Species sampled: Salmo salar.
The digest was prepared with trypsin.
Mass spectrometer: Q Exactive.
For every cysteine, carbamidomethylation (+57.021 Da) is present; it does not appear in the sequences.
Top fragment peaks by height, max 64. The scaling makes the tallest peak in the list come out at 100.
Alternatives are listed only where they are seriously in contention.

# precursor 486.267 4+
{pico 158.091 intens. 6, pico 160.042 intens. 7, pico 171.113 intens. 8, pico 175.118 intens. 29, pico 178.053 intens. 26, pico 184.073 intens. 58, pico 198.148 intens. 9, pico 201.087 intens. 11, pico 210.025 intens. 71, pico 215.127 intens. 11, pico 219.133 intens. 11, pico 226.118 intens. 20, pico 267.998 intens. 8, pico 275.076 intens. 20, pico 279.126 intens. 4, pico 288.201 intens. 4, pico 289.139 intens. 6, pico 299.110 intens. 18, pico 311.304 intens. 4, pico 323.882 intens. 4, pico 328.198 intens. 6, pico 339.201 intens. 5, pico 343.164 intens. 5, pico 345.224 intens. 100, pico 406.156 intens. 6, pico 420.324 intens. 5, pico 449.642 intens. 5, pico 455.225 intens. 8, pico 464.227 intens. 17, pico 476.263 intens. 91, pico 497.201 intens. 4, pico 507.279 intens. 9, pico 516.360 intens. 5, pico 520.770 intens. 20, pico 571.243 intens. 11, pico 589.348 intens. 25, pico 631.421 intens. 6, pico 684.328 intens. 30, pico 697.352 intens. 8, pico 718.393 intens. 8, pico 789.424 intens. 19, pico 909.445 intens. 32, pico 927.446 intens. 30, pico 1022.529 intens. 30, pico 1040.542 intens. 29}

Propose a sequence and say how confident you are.
ETDSRIPQLIAEIMGLR 99%

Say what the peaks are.
y1-NH3 at 158.091 | internal-GL at 171.113 | y1 at 175.118 | internal-AE at 201.087 | internal-PQ at 226.118 | y2 at 288.201 | y3-NH3 at 328.198 | internal-IPQ at 339.201 | b6-NH3²⁺ at 343.164 | y3 at 345.224 | b8-H2O²⁺ at 455.225 | b8²⁺ at 464.227 | y4 at 476.263 | b9²⁺ at 520.770 | b5-H2O at 571.243 | y5 at 589.348 | b6-H2O at 684.328 | y6 at 718.393 | y7 at 789.424 | b8-H2O at 909.445 | b8 at 927.446 | b9-H2O at 1022.529 | b9 at 1040.542

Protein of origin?
Leucine-rich repeat-containing protein DDB_G0290503 isoform X1 (LOC106569441, A0ABM3CUI0), residues 960 to 976.

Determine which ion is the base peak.
Peak m/z 345.224 -> y3: the last 3 residues (GLR), charge 1+.